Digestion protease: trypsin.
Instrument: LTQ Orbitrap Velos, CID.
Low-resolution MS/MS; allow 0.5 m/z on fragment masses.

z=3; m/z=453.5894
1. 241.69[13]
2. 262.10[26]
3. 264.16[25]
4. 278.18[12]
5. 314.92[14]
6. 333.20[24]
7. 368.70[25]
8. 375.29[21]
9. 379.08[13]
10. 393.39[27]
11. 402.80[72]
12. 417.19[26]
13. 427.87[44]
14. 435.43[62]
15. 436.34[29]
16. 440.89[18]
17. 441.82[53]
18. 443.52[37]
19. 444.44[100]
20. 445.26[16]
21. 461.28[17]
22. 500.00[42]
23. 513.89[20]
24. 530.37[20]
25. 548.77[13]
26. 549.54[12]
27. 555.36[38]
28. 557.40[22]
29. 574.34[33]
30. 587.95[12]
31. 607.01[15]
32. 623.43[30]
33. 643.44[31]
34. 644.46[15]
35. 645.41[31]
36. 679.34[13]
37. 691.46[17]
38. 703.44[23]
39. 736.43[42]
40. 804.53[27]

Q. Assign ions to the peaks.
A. y3 at 333.20, y4 at 461.28, y5 at 574.34, y6 at 703.44, y7 at 804.53, y7++ at 402.80, b5 at 555.36, b5++ at 278.18, b7++ at 393.39, b9++ at 513.89, b11++ at 607.01, b8-H2O++ at 440.89, y10-H2O++ or y5-NH3 at 557.40

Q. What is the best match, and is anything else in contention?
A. VKDIVTELQGEK
Posterior probability: 0.99
Close rivals: none

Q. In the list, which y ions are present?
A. y3, y4, y5, y6 and y7.

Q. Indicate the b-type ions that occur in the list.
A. b5, b7, b9 and b11.

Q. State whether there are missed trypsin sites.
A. The count is 1, after K2.